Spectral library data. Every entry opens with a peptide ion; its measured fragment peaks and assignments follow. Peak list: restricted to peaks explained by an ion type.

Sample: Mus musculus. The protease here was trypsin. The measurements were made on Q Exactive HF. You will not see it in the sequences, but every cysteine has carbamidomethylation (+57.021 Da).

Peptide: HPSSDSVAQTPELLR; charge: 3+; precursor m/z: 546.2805
158.0933 19 y1-NH3
175.1191 100 y1
235.1185 91 b2
314.1972 13 y5++
401.2862 18 y3
530.3302 19 y4
593.2386 35 b6-H2O
611.2446 18 b6
627.3851 87 y5
692.3027 21 b7-H2O
728.4381 22 y6
927.5212 17 y8
Match probability: 99%

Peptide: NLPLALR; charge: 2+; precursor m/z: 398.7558
70.0657 88 imm P
86.0968 100 imm L/I
157.1098 12 y1-H2O
158.0910 9 y1-NH3
175.1190 42 y1
200.1393 85 a2
228.1330 12 b2
271.1774 7 y2-NH3
285.1931 12 y5++
288.2025 5 y2
342.2162 5 y3-NH3
359.2393 22 y3
472.3243 21 y4
552.3548 4 y5-NH3
569.3749 46 y5
Match probability: 98%